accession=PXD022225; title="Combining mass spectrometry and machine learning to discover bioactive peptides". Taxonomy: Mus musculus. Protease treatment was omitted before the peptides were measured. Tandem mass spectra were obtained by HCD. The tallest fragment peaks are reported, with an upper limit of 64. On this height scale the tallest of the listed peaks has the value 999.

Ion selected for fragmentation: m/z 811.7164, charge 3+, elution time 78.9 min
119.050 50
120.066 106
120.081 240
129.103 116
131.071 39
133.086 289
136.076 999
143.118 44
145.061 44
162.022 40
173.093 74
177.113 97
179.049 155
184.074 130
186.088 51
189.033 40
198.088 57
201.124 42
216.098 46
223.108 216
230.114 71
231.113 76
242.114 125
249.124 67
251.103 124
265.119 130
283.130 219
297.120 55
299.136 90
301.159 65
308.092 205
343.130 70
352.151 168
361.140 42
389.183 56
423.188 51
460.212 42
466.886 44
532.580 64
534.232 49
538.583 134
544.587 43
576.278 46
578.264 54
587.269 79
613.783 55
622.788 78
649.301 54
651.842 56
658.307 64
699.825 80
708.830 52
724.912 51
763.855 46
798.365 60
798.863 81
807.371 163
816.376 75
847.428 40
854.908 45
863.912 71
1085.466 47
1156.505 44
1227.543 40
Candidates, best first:
  QGQYVHTGSSGAAATQSLFTASYT: 90%
Mods: none
Molecular formula: C105H157N29O38
Mass error: +1.2 ppm
From protein: Fructose-bisphosphate aldolase B (Aldob, Q91Y97)
Precursor neutral mass: 2432.127 Da
Peak assignments: 120.07 (y1), 283.13 (y2), 186.09 (b2), 576.28 (b5), 587.27 (b12²⁺), 622.79 (b13²⁺), 658.31 (b14²⁺), 708.83 (b15²⁺), 816.38 (b17²⁺), 265.12 (y2-H2O), 352.15 (y3-H2O), 423.19 (y4-H2O), 297.12 (b3-NH3), 1085.47 (b11-NH3), 1156.51 (b12-NH3), 578.26 (b12-H2O²⁺), 1227.54 (b13-NH3), 613.78 (b13-H2O²⁺), 649.30 (b14-H2O²⁺), 699.83 (b15-H2O²⁺), 763.86 (b16-H2O²⁺), 807.37 (b17-H2O²⁺), 863.91 (b18-H2O²⁺), 145.06 (internal GS), 173.09 (internal AT), 198.09 (internal QS-H2O), 201.12 (internal SL), 216.10 (internal QS), 223.11 (internal SY-CO), 230.11 (internal TQ), 231.11 (internal FT-H2O), 249.12 (internal FT), 251.10 (internal SY), 120.08 (immonium F), 136.08 (immonium Y)